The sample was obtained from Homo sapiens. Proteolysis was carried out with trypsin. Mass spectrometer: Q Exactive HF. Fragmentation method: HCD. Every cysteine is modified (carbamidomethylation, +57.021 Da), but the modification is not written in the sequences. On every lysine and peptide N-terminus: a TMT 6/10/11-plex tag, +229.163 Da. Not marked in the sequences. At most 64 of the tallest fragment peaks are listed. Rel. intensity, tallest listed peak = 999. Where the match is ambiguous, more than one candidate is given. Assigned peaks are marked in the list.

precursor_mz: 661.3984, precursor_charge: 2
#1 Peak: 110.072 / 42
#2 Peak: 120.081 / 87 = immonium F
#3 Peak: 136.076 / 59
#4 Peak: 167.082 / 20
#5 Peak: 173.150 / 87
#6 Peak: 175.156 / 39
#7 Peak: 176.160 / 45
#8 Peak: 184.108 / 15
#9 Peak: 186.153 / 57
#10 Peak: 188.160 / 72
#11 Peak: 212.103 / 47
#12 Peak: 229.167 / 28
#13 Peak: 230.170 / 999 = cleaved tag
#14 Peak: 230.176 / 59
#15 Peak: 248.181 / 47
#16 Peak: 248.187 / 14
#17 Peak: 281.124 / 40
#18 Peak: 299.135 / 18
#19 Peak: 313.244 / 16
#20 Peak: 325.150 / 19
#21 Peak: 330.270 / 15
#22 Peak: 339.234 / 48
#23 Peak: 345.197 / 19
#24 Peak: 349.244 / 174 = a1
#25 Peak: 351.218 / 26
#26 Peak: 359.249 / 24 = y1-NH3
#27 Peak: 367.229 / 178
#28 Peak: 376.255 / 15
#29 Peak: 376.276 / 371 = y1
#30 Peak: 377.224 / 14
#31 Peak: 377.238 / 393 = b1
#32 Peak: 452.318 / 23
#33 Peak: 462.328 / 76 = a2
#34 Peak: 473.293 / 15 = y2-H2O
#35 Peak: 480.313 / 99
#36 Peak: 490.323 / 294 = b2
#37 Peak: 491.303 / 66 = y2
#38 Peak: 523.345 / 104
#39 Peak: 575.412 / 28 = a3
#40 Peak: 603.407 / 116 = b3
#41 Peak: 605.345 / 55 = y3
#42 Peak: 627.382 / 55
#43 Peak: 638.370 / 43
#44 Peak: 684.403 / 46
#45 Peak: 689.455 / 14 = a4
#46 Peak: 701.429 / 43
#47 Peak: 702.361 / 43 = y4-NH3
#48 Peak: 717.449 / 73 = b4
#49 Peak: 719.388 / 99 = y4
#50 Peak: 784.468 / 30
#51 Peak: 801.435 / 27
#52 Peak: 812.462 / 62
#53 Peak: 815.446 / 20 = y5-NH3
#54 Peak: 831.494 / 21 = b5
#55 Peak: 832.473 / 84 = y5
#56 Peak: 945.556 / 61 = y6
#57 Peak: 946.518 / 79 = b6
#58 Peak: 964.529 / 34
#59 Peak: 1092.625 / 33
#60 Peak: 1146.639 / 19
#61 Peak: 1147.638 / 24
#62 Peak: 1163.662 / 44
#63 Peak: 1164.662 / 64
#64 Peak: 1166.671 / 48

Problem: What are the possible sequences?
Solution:
  FLLNNDK (0.99)